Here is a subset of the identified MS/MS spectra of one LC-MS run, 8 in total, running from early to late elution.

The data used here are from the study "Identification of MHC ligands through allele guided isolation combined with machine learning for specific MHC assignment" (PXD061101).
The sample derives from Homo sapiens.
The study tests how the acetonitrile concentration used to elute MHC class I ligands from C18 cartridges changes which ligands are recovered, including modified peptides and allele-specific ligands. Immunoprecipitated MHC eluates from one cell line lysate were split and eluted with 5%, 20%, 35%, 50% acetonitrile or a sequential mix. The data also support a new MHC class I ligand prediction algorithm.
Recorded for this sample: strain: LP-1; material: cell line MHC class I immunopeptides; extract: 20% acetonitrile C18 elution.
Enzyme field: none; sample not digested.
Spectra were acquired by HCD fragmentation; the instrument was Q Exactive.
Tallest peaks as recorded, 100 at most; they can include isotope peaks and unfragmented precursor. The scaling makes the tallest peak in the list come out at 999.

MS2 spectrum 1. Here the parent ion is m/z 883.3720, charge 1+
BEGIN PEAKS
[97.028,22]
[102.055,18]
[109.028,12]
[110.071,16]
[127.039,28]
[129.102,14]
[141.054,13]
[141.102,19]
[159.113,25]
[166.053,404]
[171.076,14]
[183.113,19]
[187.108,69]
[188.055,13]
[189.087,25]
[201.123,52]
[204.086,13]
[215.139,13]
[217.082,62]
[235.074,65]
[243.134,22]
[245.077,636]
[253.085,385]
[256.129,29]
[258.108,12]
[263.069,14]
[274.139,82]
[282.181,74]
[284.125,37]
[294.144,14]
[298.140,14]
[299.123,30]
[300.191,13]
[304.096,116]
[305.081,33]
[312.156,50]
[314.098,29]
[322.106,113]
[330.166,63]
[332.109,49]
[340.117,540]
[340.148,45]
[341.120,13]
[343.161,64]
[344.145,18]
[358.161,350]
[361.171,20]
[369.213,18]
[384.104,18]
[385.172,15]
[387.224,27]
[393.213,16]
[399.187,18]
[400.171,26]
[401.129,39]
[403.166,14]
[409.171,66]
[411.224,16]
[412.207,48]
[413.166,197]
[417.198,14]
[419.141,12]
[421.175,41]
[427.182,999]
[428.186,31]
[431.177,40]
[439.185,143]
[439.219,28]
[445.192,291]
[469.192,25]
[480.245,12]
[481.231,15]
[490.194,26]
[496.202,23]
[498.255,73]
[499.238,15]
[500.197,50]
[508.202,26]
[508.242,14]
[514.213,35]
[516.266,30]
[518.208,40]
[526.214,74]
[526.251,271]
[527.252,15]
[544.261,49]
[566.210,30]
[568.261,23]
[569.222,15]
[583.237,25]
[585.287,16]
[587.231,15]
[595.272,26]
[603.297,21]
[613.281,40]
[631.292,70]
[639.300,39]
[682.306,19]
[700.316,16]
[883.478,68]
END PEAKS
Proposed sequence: DEISVSSM[Oxidation] - 99%
Formula: C34H58N8O17S; Calculated monoisotopic mass: 882.3641 Da; Matched intensity: 74%; Taxon: Homo sapiens; Neutral mass: 882.365 Da
Assigned peaks: y1 at 166.053 | y2 at 253.085 | y3 at 340.117 | y4 at 439.185 | y5 at 526.214 | y6 at 639.300 | b2 at 245.077 | b3 at 358.161 | b4 at 445.192 | b5 at 544.261 | b6 at 631.292 | y2-CH4SO at 189.087 | y2-H2O at 235.074 | y3-H2O at 322.106 | y4-H2O at 421.175 | y5-H2O at 508.202 | b4-H2O at 427.182 | b5-H2O at 526.251 | b6-H2O at 613.281 | b7-H2O at 700.316 | a2 at 217.082 | a3 at 330.166 | a4 at 417.198 | a5 at 516.266 | a6 at 603.297 | internal-SV-CO at 159.113 | internal-IS-H2O at 183.113 | internal-SV at 187.108 | internal-IS at 201.123 | internal-EI-CO at 215.139 | internal-EI at 243.134 | internal-SVS-H2O at 256.129 | internal-SVS at 274.139 | internal-ISV-H2O at 282.181 | internal-ISV at 300.191 | internal-SVSS at 361.171 | internal-ISVS at 387.224 | immonium E at 102.055 | y3 isotope at 341.120 | b4-H2O isotope at 428.186 | b5-H2O isotope at 527.252

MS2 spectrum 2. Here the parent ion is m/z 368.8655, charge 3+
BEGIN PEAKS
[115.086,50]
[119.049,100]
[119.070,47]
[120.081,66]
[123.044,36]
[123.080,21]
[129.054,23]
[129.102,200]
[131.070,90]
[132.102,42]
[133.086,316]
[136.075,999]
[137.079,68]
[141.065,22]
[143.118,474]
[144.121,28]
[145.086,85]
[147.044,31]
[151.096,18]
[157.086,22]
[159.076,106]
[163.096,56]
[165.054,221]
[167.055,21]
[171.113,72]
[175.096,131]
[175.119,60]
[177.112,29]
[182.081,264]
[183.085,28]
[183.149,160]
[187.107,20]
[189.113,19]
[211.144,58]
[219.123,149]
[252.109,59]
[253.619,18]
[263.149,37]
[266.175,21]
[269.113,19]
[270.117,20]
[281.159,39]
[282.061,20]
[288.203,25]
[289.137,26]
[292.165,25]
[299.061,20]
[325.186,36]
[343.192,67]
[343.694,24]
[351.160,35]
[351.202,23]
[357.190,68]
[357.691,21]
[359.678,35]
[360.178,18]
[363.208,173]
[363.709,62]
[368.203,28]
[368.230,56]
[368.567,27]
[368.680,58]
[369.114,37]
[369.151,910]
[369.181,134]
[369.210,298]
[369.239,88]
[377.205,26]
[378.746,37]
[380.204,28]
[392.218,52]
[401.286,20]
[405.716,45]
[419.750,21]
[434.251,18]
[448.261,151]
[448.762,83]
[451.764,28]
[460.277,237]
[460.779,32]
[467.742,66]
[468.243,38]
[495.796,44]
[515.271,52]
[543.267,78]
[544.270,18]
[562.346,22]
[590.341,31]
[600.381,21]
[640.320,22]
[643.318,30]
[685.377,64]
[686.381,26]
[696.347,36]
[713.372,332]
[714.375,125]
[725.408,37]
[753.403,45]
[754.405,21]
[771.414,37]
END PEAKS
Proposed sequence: GLYKNHPLY - 99%
Formula: C53H77N13O13; Calculated monoisotopic mass: 1103.5764 Da; Matched intensity: 35%; Taxon: Homo sapiens; Neutral mass: 1103.575 Da
Assigned peaks: y1 at 182.081 | y3 at 392.218 | y5 at 643.318 | y6 at 771.414 | y7²⁺ at 467.742 | b2 at 171.113 | b6 at 713.372 | b6²⁺ at 357.190 | b7²⁺ at 405.716 | b6-NH3 at 696.347 | a2 at 143.118 | a6 at 685.377 | internal-KNH at 380.204 | internal-YKNH at 543.267 | immonium Y at 136.075 | immonium Y isotope at 137.079 | a2 isotope at 144.121 | y1 isotope at 183.085 | b6²⁺ isotope at 357.691 | y7²⁺ isotope at 468.243 | internal-YKNH isotope at 544.270 | a6 isotope at 686.381 | b6 isotope at 714.375

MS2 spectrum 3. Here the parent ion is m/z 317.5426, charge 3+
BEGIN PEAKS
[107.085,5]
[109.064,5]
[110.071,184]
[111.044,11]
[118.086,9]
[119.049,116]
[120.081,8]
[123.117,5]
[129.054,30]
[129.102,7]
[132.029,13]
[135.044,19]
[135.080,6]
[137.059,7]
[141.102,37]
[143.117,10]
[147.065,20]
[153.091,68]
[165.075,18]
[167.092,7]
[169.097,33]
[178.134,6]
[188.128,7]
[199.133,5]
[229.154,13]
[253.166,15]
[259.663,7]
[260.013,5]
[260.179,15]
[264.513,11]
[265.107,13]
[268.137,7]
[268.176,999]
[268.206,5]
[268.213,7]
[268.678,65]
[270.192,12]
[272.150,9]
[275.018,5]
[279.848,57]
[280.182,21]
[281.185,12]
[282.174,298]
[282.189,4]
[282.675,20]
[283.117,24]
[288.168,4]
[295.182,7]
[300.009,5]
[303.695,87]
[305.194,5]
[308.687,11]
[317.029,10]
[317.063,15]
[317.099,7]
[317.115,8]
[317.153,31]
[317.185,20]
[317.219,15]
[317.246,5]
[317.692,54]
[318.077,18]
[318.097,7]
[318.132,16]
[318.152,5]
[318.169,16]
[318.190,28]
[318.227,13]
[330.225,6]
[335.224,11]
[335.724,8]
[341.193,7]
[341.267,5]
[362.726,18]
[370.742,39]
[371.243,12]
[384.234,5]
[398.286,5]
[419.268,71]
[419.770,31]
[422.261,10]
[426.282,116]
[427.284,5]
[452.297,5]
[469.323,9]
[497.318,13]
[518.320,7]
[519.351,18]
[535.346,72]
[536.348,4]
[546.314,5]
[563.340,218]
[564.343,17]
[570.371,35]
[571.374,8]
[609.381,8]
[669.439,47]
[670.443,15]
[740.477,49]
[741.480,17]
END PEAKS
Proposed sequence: LPAVGRKPL - 90%
Formula: C44H79N13O10; Calculated monoisotopic mass: 949.6073 Da; Matched intensity: 12%; Taxon: Homo sapiens; Neutral mass: 949.606 Da
Assigned peaks: y2 at 229.154 | y5 at 570.371 | y6 at 669.439 | y6²⁺ at 335.224 | y7 at 740.477 | y7²⁺ at 370.742 | y8²⁺ at 419.268 | y8³⁺ at 279.848 | y8³⁺ isotope at 280.182 | y6²⁺ isotope at 335.724 | y7²⁺ isotope at 371.243 | y8²⁺ isotope at 419.770 | y5 isotope at 571.374 | y6 isotope at 670.443 | y7 isotope at 741.480

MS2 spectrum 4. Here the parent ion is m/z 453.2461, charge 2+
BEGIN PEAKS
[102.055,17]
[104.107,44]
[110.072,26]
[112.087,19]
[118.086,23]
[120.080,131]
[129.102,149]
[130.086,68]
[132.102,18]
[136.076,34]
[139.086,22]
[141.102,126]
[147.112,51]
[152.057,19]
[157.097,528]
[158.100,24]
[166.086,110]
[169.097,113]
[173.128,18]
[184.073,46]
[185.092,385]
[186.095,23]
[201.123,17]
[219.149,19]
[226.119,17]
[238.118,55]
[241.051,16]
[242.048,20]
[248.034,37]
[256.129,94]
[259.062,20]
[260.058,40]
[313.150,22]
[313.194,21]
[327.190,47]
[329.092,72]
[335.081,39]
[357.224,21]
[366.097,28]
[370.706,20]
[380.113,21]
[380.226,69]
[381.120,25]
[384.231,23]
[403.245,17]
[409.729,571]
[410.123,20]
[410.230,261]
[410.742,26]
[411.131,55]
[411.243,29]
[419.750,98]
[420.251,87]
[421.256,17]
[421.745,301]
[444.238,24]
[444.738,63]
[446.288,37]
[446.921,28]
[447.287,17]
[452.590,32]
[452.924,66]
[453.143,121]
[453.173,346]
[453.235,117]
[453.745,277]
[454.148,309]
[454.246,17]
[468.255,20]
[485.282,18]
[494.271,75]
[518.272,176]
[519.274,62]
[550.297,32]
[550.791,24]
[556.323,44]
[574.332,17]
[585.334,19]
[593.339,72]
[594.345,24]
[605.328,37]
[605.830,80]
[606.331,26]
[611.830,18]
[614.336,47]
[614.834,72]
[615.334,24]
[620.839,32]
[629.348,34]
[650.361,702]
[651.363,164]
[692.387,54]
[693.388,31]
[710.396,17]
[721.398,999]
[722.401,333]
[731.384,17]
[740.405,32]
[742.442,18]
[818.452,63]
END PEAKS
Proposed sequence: SPAGVRTAF - 99%
Formula: C40H64N12O12; Calculated monoisotopic mass: 904.4767 Da; Matched intensity: 55%; Taxon: Homo sapiens; Neutral mass: 904.478 Da
Assigned peaks: y1 at 166.086 | y4 at 494.271 | y5 at 593.339 | y6 at 650.361 | y7 at 721.398 | y8 at 818.452 | y8²⁺ at 409.729 | b2 at 185.092 | b3 at 256.129 | b4 at 313.150 | b8 at 740.405 | b8²⁺ at 370.706 | b3-H2O at 238.118 | a2 at 157.097 | parent-H2O²⁺ at 444.238 | internal-PA-CO at 141.102 | internal-PA at 169.097 | internal-PAG at 226.119 | internal-VRT at 357.224 | immonium R-NH3 at 112.087 | immonium F at 120.080 | a2 isotope at 158.100 | b2 isotope at 186.095 | y8²⁺ isotope at 410.230 | y5 isotope at 594.345 | y6 isotope at 651.363 | y7 isotope at 722.401

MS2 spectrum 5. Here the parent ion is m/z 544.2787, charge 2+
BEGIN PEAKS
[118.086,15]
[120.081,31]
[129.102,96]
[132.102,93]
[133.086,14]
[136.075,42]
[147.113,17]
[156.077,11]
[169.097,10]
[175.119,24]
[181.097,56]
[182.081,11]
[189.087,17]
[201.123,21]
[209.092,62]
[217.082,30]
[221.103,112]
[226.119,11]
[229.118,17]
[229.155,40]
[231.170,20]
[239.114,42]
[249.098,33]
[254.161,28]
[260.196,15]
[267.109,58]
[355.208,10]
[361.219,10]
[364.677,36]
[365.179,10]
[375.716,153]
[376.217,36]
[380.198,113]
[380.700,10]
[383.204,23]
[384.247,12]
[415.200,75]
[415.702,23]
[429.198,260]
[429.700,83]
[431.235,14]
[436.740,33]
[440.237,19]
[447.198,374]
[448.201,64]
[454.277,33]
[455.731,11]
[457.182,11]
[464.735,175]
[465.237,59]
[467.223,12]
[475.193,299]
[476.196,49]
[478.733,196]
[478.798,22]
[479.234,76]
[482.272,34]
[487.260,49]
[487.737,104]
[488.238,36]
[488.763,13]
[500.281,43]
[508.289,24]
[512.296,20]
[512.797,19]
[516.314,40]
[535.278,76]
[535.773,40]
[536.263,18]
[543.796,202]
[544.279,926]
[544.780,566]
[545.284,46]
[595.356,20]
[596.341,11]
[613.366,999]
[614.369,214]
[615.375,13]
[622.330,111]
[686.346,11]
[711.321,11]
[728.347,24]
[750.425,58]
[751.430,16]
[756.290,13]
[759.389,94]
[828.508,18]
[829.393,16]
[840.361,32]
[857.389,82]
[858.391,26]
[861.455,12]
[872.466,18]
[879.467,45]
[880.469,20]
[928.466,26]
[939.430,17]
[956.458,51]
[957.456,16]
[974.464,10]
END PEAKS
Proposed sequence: [Gln->pyro-Glu]-QPEHPREVL - 99%
Formula: C48H74N14O15; Calculated monoisotopic mass: 1086.5458 Da; Matched intensity: 74%; Taxon: Homo sapiens; Neutral mass: 1086.543 Da
Assigned peaks: y1 at 132.102 | y2 at 231.170 | y4 at 516.314 | y5 at 613.366 | y6 at 750.425 | y6²⁺ at 375.716 | y7 at 879.467 | y7²⁺ at 440.237 | y8²⁺ at 488.763 | b2 at 209.092 | b4 at 475.193 | b6 at 728.347 | b6²⁺ at 364.677 | b7 at 857.389 | b7²⁺ at 429.198 | b8 at 956.458 | b8²⁺ at 478.733 | y5-H2O at 595.356 | y5-NH3 at 596.341 | y7-H2O at 861.455 | y7-H2O²⁺ at 431.235 | b4-H2O at 457.182 | b6-NH3 at 711.321 | b7-NH3 at 840.361 | b8-NH3 at 939.430 | a2 at 181.097 | a4 at 447.198 | a7 at 829.393 | a8 at 928.466 | parent-H2O²⁺ at 535.278 | parent²⁺ at 544.279 | internal-EV-CO at 201.123 | internal-EV at 229.118 | internal-EH-CO at 239.114 | internal-EH-H2O at 249.098 | internal-PR at 254.161 | internal-EH at 267.109 | internal-PRE at 383.204 | internal-PREV at 482.272 | b6²⁺ isotope at 365.179 | y6²⁺ isotope at 376.217 | b7²⁺ isotope at 429.700 | a4 isotope at 448.201 | b4 isotope at 476.196 | b8²⁺ isotope at 479.234 | parent²⁺ isotope at 544.780 | parent²⁺ 2nd isotope at 545.284 | y5 isotope at 614.369 | y5 2nd isotope at 615.375 | y6 isotope at 751.430 | b7 isotope at 858.391 | y7 isotope at 880.469 | b8 isotope at 957.456

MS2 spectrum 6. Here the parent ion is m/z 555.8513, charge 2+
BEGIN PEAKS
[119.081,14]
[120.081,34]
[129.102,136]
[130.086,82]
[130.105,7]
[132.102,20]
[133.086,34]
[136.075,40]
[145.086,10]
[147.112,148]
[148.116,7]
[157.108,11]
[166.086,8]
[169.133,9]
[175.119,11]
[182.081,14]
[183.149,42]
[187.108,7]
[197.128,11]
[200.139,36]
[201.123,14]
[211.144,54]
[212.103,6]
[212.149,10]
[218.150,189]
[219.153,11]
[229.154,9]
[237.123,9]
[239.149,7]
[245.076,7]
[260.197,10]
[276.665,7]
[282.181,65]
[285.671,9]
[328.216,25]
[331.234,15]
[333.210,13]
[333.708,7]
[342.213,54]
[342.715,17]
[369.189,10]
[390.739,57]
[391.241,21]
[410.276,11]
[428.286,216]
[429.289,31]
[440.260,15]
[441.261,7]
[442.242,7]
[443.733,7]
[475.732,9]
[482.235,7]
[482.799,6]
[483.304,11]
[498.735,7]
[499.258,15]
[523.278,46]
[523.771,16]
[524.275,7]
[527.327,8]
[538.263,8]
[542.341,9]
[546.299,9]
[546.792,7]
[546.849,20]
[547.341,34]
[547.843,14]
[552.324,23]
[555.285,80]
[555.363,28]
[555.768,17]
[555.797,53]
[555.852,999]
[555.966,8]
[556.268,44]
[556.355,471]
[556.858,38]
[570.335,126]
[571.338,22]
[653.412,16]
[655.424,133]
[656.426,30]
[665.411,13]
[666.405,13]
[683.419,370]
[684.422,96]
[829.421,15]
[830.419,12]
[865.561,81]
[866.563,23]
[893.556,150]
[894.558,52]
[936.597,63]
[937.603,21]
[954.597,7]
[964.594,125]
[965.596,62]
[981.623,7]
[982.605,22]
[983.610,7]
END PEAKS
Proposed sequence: RVINSIPLAK - 99%
Formula: C50H91N15O13; Calculated monoisotopic mass: 1109.6921 Da; Matched intensity: 84%; Taxon: Homo sapiens; Neutral mass: 1109.688 Da
Assigned peaks: y1 at 147.112 | y2 at 218.150 | y3 at 331.234 | y4 at 428.286 | y9 at 954.597 | b4 at 483.304 | b5 at 570.335 | b5²⁺ at 285.671 | b6 at 683.419 | b6²⁺ at 342.213 | b7²⁺ at 390.739 | b8 at 893.556 | b9 at 964.594 | b9²⁺ at 482.799 | y1-H2O at 129.102 | y1-NH3 at 130.086 | y2-H2O at 200.139 | y2-NH3 at 201.123 | y4-H2O at 410.276 | b2-NH3 at 239.149 | b5-H2O at 552.324 | b5-H2O²⁺ at 276.665 | b6-H2O at 665.411 | b6-H2O²⁺ at 333.210 | a5 at 542.341 | a6 at 655.424 | a8 at 865.561 | a9 at 936.597 | parent-H2O²⁺ at 546.849 | parent-NH3²⁺ at 547.341 | parent²⁺ at 555.852 | internal-IP-CO at 183.149 | internal-IP at 211.144 | internal-PLA at 282.181 | y1-H2O isotope at 130.105 | y1 isotope at 148.116 | internal-IP isotope at 212.149 | y2 isotope at 219.153 | b6-H2O²⁺ isotope at 333.708 | b6²⁺ isotope at 342.715 | b7²⁺ isotope at 391.241 | y4 isotope at 429.289 | parent-NH3²⁺ isotope at 547.843 | parent²⁺ isotope at 556.355 | parent²⁺ 2nd isotope at 556.858 | b5 isotope at 571.338 | a6 isotope at 656.426 | b6 isotope at 684.422 | a8 isotope at 866.563 | b8 isotope at 894.558 | a9 isotope at 937.603 | b9 isotope at 965.596

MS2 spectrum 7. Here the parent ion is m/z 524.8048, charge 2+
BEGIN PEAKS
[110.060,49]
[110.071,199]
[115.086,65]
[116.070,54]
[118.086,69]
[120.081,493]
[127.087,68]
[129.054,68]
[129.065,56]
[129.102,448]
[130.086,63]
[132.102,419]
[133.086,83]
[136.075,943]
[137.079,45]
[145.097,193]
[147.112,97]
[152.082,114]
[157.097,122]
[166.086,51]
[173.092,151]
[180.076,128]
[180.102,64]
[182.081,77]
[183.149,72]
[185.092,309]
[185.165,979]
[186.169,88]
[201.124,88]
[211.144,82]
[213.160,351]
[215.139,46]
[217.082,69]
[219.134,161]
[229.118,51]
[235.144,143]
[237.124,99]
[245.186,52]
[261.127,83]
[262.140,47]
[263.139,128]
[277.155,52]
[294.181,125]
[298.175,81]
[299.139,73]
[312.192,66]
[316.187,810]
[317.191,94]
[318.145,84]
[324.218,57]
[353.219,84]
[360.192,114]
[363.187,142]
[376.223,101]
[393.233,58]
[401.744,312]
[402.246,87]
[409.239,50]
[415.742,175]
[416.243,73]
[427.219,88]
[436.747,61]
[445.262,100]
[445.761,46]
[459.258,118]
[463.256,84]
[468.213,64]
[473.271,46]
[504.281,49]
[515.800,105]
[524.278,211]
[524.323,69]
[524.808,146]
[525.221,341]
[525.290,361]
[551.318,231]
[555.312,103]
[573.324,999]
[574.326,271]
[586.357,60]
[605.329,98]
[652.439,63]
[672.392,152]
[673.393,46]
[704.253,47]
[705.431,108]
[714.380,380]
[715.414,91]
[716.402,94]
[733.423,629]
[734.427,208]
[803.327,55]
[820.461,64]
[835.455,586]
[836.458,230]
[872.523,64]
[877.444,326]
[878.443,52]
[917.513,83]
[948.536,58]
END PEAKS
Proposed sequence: KTKDLFPSL - 99%
Formula: C49H81N11O14; Calculated monoisotopic mass: 1047.5964 Da; Matched intensity: 25%; Taxon: Homo sapiens; Neutral mass: 1047.595 Da
Assigned peaks: y1 at 132.102 | y2 at 219.134 | y3 at 316.187 | y4 at 463.256 | b4 at 473.271 | b5 at 586.357 | b6 at 733.423 | b7²⁺ at 415.742 | b8 at 917.513 | b8²⁺ at 459.258 | y2-H2O at 201.124 | y3-H2O at 298.175 | b6-H2O at 715.414 | b6-NH3 at 716.402 | a6 at 705.431 | parent-H2O²⁺ at 515.800 | parent²⁺ at 524.808 | internal-KDLF at 504.281 | immonium F at 120.081 | y3 isotope at 317.191 | b7²⁺ isotope at 416.243 | b6 isotope at 734.427

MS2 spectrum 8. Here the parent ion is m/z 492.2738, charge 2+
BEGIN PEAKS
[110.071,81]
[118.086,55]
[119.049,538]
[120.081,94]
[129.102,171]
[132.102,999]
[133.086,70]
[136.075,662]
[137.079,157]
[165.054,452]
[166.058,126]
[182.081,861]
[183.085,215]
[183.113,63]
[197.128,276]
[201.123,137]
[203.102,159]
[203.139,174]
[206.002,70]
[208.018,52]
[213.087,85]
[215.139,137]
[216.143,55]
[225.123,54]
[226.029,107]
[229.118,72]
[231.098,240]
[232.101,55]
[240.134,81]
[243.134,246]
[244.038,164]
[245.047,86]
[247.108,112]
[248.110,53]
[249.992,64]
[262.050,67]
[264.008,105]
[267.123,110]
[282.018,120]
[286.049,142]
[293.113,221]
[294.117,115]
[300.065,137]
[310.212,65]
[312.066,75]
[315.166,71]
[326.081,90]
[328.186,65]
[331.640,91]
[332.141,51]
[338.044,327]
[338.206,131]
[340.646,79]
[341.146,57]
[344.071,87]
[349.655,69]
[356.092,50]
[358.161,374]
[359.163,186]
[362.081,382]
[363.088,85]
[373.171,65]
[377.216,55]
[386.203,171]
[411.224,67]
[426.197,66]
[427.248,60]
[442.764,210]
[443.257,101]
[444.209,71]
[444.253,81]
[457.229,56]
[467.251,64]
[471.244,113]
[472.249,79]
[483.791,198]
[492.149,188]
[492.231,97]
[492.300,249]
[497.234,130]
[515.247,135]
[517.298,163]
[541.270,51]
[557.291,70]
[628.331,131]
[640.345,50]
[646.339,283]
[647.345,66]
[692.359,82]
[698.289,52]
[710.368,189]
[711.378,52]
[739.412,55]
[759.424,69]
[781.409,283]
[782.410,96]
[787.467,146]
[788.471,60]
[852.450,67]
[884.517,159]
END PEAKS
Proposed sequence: [Gln->pyro-Glu]-QIIEKDAAL - 99%
Formula: C44H74N10O15; Calculated monoisotopic mass: 982.5335 Da; Matched intensity: 25%; Taxon: Homo sapiens; Neutral mass: 982.533 Da
Assigned peaks: y1 at 132.102 | y2 at 203.139 | y5 at 517.298 | y6 at 646.339 | y7 at 759.424 | b2 at 225.123 | b3 at 338.206 | b4 at 467.251 | b6 at 710.368 | b7 at 781.409 | b8 at 852.450 | y6-H2O at 628.331 | b6-H2O at 692.359 | a2 at 197.128 | a3 at 310.212 | internal-KDA at 315.166 | internal-EKD at 373.171 | internal-KDAA at 386.203 | internal-EKDA at 444.209 | y6 isotope at 647.345 | b6 isotope at 711.378 | b7 isotope at 782.410